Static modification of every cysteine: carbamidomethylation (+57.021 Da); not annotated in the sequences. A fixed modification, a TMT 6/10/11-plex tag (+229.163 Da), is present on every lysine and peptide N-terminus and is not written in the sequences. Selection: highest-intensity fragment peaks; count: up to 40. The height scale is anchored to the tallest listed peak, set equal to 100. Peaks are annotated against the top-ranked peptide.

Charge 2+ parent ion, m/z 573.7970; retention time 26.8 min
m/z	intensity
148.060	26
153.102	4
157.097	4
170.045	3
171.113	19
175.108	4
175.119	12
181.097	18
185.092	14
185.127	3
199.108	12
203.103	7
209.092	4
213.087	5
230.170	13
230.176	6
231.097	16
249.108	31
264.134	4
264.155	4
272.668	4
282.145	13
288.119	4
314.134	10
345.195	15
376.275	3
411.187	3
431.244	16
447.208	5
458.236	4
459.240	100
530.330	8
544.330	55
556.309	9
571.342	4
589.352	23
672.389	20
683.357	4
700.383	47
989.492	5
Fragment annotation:
148.060  y1 +E
249.108  y2 +T
447.208  y4 +PT
345.195  b1 +D
459.240  b2 +N
700.383  b4 +IQ
231.097  y2-H2O
683.357  b4-NH3
431.244  a2
544.330  a3
672.389  a4
171.113  PT-CO internal
175.108  TT-CO internal
181.097  PT-H2O internal
185.092  TT-H2O internal
199.108  PT internal
203.103  TT internal
230.170  tag ion
Interpretation: DNIQPTTE - 98%
PTMs: only the fixed ones | Calculated monoisotopic mass: 1145.5767 Da | Intensity explained: 75% | Backbone bonds with an ion: 5 of 7 | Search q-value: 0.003 | Source protein: Thyroid hormone receptor-associated protein 3 (THRAP3, Q9Y2W1) | Order not fixed by the main ion series: I3-Q4, P5-T6

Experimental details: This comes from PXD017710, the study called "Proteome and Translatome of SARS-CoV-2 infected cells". The sample was prepared from Homo sapiens. The sample: run type: fraction series; material: cells; fraction: 1. Protease for the digest: trypsin. The instrument in this experiment was Q Exactive HF; ions were fragmented by HCD.